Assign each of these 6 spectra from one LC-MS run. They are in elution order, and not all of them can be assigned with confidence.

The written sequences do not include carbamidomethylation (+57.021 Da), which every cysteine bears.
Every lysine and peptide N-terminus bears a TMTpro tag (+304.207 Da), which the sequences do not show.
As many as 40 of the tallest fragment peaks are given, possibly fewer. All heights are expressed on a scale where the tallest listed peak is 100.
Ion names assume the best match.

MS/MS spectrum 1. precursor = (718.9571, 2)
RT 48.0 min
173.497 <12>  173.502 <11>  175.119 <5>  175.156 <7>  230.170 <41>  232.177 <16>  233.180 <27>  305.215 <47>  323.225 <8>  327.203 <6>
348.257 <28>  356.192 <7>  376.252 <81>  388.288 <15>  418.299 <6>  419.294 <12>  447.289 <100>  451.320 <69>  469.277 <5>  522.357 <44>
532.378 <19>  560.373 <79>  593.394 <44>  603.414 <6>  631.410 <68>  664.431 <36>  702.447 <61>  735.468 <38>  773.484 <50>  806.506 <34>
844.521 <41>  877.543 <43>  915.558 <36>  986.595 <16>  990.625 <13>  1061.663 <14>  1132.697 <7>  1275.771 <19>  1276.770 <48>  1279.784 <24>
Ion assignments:
  305.215 whole tag
  327.203 int. AIAA
  348.257 a1
  376.252 b1
  419.294 a2
  447.289 b2
  451.320 y1
  522.357 y2
  532.378 a3
  560.373 b3
  593.394 y3
  603.414 a4
  631.410 b4
  664.431 y4
  702.447 b5
  735.468 y5
  773.484 b6
  806.506 y6
  844.521 b7
  877.543 y7
  915.558 b8
  986.595 b9
  990.625 y8
  1061.663 y9
Proposed peptides:
#1 AAIAAAAAAK: 99%
Backbone bonds with an ion: 9 of 9

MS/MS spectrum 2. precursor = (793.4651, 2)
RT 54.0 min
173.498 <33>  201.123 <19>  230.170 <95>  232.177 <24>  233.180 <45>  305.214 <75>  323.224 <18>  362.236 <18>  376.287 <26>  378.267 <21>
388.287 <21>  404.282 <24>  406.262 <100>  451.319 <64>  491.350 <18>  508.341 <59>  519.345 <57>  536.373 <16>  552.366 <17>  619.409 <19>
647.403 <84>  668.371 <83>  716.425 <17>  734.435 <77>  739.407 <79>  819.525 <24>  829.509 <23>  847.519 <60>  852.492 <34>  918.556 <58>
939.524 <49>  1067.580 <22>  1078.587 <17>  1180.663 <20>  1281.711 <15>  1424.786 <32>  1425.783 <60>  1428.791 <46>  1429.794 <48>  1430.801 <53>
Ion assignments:
  201.123 int. SL
  305.214 whole tag
  378.267 a1
  406.262 b1
  451.319 y1
  491.350 a2
  508.341 y2
  519.345 b2
  619.409 a3
  647.403 b3
  668.371 y3
  716.425 b4-H2O
  734.435 b4
  739.407 y4
  819.525 a5
  829.509 b5-H2O
  847.519 b5
  852.492 y5
  918.556 b6
  939.524 y6
  1067.580 y7
  1078.587 b7
  1180.663 y8
Proposed peptides:
#1 TLQSLACGK: 99%
Backbone bonds with an ion: 8 of 8

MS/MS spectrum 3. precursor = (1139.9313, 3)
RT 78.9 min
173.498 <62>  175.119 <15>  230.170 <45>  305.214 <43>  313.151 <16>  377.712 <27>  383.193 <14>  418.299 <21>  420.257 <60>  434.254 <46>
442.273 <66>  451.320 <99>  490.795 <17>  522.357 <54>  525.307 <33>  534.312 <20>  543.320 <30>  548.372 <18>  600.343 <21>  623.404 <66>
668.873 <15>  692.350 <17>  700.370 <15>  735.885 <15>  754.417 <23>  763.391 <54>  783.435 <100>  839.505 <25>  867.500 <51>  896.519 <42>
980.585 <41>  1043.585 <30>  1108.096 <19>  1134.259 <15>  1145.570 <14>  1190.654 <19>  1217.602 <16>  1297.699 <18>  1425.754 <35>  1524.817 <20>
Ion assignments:
  175.119 y1
  305.214 whole tag
  692.350 b4
  763.391 b5
  1134.259 prec-NH3+++
  1145.570 b9
  1297.699 y11
  1425.754 y12
  1524.817 y13
Proposed peptides:
#1 SNGEAPAVDLGAADLAHVQQQQQQALQVAR: 60%
#2 another sequence or form: 40%

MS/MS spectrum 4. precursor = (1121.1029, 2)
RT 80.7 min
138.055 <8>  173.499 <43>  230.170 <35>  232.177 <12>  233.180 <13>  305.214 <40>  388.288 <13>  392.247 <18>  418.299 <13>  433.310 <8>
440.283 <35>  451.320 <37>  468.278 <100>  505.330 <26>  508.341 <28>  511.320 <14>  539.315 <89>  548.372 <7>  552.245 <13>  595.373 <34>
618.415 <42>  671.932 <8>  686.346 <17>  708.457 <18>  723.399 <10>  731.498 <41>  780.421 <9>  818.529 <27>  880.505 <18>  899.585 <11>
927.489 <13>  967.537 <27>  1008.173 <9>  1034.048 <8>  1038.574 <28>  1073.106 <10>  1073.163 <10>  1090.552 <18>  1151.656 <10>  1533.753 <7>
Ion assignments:
  305.214 whole tag
  433.310 y1-H2O
  440.283 a1
  451.320 y1
  468.278 b1
  508.341 y2
  511.320 a2
  539.315 b2
  552.245 int. PSGFY
  595.373 y3
  708.457 y4
  723.399 b4
  780.421 b5
  880.505 y6
  927.489 b6
  967.537 y7
  1038.574 y8
  1090.552 b7
  1151.656 y9
  1533.753 b12
Proposed peptides:
#1 YAPSGFYIASGDISGK: 99%
Backbone bonds with an ion: 13 of 15

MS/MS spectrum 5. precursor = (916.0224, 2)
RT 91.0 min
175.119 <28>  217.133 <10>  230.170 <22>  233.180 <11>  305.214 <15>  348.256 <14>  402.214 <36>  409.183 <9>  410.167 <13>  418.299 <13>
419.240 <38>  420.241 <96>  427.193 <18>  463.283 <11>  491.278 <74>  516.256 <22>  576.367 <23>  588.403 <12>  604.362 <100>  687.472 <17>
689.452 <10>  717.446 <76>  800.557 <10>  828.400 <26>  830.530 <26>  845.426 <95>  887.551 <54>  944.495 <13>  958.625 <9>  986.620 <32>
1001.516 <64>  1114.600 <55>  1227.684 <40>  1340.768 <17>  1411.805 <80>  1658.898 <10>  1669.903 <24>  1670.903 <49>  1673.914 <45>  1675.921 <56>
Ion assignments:
  175.119 y1
  305.214 whole tag
  402.214 y3-NH3
  419.240 y3
  420.241 b1
  427.193 int. PAGSN
  463.283 a2
  491.278 b2
  516.256 y4-NH3
  576.367 a3
  604.362 b3
  689.452 a4
  717.446 b4
  828.400 y8-NH3
  830.530 b5
  845.426 y8
  887.551 b6
  944.495 y9
  958.625 a7
  986.620 b7
  1001.516 y10
  1114.600 y11
  1227.684 y12
  1340.768 y13
  1411.805 y14
Proposed peptides:
#1 DALLLGVPAGSNPFR: 99%
Backbone bonds with an ion: 9 of 14

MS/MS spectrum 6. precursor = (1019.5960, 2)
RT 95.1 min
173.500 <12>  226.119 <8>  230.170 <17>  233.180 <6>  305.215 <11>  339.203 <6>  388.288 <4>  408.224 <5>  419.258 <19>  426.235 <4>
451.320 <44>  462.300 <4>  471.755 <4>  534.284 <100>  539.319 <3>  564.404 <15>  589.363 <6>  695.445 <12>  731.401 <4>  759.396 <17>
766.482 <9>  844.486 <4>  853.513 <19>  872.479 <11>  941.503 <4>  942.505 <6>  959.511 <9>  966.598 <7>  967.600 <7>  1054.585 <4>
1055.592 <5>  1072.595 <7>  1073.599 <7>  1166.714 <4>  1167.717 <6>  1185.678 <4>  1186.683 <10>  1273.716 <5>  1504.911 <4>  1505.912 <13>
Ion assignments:
  226.119 int. PQ
  305.215 whole tag
  339.203 int. PQL
  419.258 b1
  426.235 int. PQLS
  451.320 y1
  534.284 b2
  539.319 int. PQLSL
  564.404 y2
  695.445 y3
  731.401 a4
  759.396 b4
  766.482 y4
  844.486 a5
  853.513 y5
  872.479 b5
  941.503 b6-H2O
  959.511 b6
  966.598 y6
  967.600 y6 isotope
  1054.585 b7-H2O
  1055.592 b7-H2O isotope
  1072.595 b7
  1073.599 b7 isotope
  1166.714 y8
  1185.678 b8
  1504.911 y11
Proposed peptides:
#1 NDPQLSLISAMIK: 99%
Backbone bonds with an ion: 11 of 12

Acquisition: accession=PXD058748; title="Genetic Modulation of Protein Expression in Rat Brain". This one is from Rattus norvegicus. Sample conditions: material: whole brain. Enzymatic digestion was performed using trypsin. Which instrument and fragmentation? Orbitrap Fusion and HCD.